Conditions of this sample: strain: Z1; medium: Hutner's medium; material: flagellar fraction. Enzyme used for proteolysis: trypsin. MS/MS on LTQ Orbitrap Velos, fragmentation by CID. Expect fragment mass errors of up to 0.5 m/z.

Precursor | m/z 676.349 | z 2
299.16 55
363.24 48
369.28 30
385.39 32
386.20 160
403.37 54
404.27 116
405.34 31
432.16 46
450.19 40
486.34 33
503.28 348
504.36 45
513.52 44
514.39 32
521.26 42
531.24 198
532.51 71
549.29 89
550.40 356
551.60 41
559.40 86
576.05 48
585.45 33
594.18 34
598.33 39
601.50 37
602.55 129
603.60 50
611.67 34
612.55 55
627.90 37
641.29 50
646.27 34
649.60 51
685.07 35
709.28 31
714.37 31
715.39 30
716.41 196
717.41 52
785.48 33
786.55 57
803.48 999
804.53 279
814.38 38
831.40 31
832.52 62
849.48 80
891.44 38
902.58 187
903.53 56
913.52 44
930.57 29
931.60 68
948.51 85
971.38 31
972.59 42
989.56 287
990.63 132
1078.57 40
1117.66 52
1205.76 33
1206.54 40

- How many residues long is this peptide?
  It contains 12 residues.

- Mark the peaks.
  363.24 b3, 386.20 y3-H2O, 404.27 y3, 405.34 y3 M+1, 432.16 b4-H2O, 450.19 b4, 503.28 y4, 504.36 y4 M+1, 521.26 a5, 531.24 b5-H2O, 549.29 b5, 550.40 y10-H2O^2, 559.40 y10^2, 585.45 y5-NH3, 602.55 y5, 603.60 y5 M+1, 716.41 y6, 717.41 y6 M+1, 785.48 y7-H2O, 803.48 y7, 804.53 y7 M+1, 831.40 b8-H2O, 832.52 b8-NH3, 849.48 b8, 902.58 y8, 903.53 y8 M+1, 930.57 b9-H2O, 948.51 b9, 972.59 y9-NH3, 989.56 y9, 990.63 y9 M+1, 1117.66 y10, 1205.76 b11

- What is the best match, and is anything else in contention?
  FSQSVSNVVEQK (firm, 99%)